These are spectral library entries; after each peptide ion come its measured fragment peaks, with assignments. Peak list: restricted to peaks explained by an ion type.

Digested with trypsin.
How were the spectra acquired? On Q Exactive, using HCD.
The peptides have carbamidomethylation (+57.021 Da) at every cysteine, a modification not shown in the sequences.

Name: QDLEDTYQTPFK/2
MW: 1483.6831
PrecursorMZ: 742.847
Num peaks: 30
120.081 100 immonium F
129.102 36 y(1)-H2O
130.086 16 y(1)-NH3
136.076 52 immonium Y
147.113 35 y(1)
199.071 15 int. DT-H2O
201.123 62 int. DL-CO
215.139 18 int. LE-CO
216.098 17 a(2)
217.082 14 int. DT
226.083 30 b(2)-H2O
227.066 22 b(2)-NH3
229.118 46 int. DL
243.133 18 int. LE
244.093 56 b(2)
294.181 20 y(2)
339.165 13 b(3)-H2O
340.150 23 b(3)-NH3
357.178 23 b(3)
391.234 98 y(3)
492.282 41 y(4)
583.234 15 b(5)-H2O
620.341 16 y(5)
733.844 36 prec-H2O^2+
734.345 36 prec-H2O^2+ 13C
783.406 24 y(6)
884.452 35 y(7)
999.476 41 y(8)
1128.518 26 y(9)
1241.615 17 y(10)
Confidence: 99%

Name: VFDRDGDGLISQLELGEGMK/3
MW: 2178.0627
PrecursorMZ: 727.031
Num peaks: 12
335.175 22 y(3)
521.241 37 y(5)
634.328 33 y(6)
763.368 39 y(7)
831.413 48 y(16)^2+
862.366 38 b(8)
876.461 62 y(8)
909.444 23 y(17)^2+
947.465 25 a(9)
975.457 100 b(9)
1088.547 24 b(10)
1091.541 40 y(10)
Confidence: 99%